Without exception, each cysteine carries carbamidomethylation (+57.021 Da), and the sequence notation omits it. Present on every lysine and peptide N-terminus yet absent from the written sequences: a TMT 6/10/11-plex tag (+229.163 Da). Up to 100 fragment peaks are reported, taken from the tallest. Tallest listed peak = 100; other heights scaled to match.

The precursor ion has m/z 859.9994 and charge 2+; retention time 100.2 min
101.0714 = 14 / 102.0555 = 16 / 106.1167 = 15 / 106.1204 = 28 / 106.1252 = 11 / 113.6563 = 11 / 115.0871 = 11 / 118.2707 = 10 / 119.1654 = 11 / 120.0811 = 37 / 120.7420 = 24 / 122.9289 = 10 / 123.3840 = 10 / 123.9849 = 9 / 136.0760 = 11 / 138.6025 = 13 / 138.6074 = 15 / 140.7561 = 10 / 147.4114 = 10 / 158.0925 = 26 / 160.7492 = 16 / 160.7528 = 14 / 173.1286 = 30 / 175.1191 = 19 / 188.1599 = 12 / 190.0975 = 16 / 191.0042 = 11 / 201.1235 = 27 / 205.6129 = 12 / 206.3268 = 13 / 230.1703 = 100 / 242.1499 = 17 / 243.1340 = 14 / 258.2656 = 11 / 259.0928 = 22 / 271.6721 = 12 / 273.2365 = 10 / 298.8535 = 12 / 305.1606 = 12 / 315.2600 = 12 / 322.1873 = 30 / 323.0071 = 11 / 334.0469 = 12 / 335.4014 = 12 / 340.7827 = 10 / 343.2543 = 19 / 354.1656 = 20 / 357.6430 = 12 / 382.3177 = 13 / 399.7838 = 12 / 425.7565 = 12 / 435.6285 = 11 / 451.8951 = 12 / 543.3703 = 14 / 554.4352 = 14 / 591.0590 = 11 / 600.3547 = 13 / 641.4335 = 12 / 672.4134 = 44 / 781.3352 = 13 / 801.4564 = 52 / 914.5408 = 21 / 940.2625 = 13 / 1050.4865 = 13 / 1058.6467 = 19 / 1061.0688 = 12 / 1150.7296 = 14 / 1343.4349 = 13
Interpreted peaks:
175.1191 y1 +R
322.1873 y2 +F
343.2543 b1 +I
543.3703 b3 +SL
672.4134 b4 +E
801.4564 b5 +E
914.5408 b6 +I
158.0925 y1-NH3
305.1606 y2-NH3
315.2600 a1
101.0714 imm Q
102.0555 imm E
120.0811 imm F
230.1703 intact tag
Shortlist:
1) ISLEEILQLEFR 0.99
Chemical formula: C76[13C]4H132N17[15N]O23
Intensity explained: 36%
Bond coverage: 7 of 11
Protein's organism: Drosophila melanogaster
Precursor neutral mass: 1717.984 Da

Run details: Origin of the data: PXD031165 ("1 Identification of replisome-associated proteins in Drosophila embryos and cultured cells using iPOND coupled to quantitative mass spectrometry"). This one is from Drosophila melanogaster. Sample details: material: whole embryos; time: 3-5 h after egg laying (post-MZT); extract: iPOND streptavidin pull-down of EdU-labelled nascent chromatin; multiplexed conditions: EdU pulse and thymidine chase replicates. Cleaved with trypsin. Fragmentation = HCD.